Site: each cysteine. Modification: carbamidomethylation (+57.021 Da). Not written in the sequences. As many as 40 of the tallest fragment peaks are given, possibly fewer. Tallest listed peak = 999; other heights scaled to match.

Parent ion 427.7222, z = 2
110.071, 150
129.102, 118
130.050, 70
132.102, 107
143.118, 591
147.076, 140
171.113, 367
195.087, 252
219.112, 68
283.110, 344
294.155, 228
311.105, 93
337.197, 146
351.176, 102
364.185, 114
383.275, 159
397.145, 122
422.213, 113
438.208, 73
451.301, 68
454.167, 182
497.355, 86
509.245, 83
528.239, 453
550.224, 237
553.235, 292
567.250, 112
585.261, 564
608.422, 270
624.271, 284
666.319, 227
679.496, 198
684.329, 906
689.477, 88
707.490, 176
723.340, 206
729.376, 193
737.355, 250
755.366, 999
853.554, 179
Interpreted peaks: y1 = 132.102, y5 = 528.239, y6 = 585.261, y7 = 684.329, y8 = 755.366, b2 = 171.113, b8 = 723.340, y6-H2O = 567.250, y7-H2O = 666.319, y8-H2O = 737.355, a2 = 143.118, int. GH = 195.087, int. VGH = 294.155, int. VGHG = 351.176, int. HGSD = 397.145, immonium H = 110.071
Peptide matches:
1) VAVGHGSDL (confident, 99%)
Modified residues: none
Precursor error: +0.5 ppm
Bond coverage: 5 of 8
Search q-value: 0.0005
Protein: ATP-dependent RNA helicase DHX58 (DHX58, Q96C10)
Protein positions: 561-569

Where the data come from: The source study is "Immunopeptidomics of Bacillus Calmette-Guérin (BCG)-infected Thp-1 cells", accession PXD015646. Sample conditions: organism: Homo sapiens infected with Mycobacterium bovis BCG; strain: THP-1; material: macrophage-like cells (PMA-differentiated); treatment: infection with BCG-GFP; extract: HLA class I-bound peptides (W6/32 immunoprecipitation); fraction: pooled even HPLC fractions. No digest: the peptides were measured without adding a protease. Measurements were performed with Orbitrap Fusion Lumos as the instrument.